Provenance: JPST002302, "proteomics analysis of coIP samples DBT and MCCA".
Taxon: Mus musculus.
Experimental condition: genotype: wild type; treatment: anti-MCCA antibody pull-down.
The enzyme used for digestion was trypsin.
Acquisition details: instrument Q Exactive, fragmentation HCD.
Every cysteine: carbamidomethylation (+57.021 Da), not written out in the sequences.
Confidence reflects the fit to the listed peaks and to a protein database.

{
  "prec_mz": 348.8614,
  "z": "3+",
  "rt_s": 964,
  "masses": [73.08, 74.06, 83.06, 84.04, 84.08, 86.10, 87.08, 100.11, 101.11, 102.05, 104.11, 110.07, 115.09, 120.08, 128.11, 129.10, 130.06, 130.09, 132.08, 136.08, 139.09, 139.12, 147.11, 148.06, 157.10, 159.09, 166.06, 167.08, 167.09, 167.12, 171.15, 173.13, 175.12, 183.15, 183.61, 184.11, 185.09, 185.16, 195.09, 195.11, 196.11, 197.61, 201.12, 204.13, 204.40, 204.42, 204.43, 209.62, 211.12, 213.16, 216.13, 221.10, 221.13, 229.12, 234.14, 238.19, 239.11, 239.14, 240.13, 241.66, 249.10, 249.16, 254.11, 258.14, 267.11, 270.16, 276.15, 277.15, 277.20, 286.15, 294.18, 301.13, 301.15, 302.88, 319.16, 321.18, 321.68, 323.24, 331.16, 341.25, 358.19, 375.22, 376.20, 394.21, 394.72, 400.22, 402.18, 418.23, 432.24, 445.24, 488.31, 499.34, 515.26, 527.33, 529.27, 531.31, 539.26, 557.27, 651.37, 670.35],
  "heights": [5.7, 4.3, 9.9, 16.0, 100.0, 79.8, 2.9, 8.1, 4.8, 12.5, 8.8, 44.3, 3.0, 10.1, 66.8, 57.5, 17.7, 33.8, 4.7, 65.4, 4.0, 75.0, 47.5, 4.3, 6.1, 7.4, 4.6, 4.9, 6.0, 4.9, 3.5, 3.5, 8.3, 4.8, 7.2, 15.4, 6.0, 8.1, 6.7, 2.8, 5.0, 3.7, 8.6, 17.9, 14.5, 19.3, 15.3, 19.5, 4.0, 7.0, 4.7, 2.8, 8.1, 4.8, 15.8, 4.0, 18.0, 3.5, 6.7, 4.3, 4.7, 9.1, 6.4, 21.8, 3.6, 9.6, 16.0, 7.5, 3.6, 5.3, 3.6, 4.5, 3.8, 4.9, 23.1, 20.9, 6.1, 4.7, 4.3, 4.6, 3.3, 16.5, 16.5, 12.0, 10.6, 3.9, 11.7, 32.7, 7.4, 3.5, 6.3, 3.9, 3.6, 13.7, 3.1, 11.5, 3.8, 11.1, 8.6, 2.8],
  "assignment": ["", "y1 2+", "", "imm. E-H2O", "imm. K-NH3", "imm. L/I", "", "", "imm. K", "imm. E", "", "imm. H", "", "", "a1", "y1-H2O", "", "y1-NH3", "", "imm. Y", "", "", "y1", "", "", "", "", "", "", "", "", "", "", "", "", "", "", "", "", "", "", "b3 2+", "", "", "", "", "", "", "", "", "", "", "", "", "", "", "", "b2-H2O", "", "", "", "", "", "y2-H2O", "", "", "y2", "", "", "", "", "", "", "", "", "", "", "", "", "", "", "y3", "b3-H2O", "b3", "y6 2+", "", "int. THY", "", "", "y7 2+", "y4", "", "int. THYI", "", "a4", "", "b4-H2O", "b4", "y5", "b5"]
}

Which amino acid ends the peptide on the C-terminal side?
Residue: lysine (K).

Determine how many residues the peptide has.
8 residues.

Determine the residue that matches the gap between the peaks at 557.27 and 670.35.
Spacing 113.08 -> leucine or isoleucine (L/I), residue mass 113.08.

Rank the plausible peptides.
[Acetyl]-ITHYIVEK - 85% or anything else - 15%